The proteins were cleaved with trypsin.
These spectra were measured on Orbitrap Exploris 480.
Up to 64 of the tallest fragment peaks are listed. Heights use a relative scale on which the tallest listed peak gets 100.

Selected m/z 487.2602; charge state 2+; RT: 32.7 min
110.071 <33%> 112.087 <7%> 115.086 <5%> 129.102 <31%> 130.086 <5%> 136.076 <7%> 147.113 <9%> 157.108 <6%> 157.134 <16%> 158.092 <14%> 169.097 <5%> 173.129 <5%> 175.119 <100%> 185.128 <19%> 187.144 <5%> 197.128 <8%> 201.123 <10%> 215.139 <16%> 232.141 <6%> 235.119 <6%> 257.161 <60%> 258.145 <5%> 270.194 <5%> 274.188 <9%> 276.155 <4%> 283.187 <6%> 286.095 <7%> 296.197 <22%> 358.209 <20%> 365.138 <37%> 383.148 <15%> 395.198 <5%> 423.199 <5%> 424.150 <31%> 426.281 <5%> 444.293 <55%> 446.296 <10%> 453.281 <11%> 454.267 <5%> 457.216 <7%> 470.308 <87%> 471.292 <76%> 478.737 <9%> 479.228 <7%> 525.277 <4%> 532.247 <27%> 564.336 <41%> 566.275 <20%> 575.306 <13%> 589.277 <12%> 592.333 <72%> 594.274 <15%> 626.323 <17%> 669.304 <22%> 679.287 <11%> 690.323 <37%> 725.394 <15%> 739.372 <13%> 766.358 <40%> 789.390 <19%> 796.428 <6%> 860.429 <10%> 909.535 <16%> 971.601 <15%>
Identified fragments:
| m/z | ion |
|---|---|
| 690.323 | y6 |
| 110.071 | immonium H |
| 129.102 | y1-18 |
| 185.128 | b2 |
| 789.390 | y7 |
| 626.323 | y6-64 |
| 157.134 | a2 |
| 725.394 | y7-64 |
| 589.277 | y5 |
| 860.429 | y8 |
| 147.113 | y1 |
| 796.428 | y8-64 |
| 395.198 | y7(2+) |
| 130.086 | y1-17 |
| 525.277 | y5-64 |
Sequence: LAVTGM[Oxidation]THK
Assignment confidence: 0.90
Observed mass: 972.506 Da; Order not shown by the fragments: G5-H8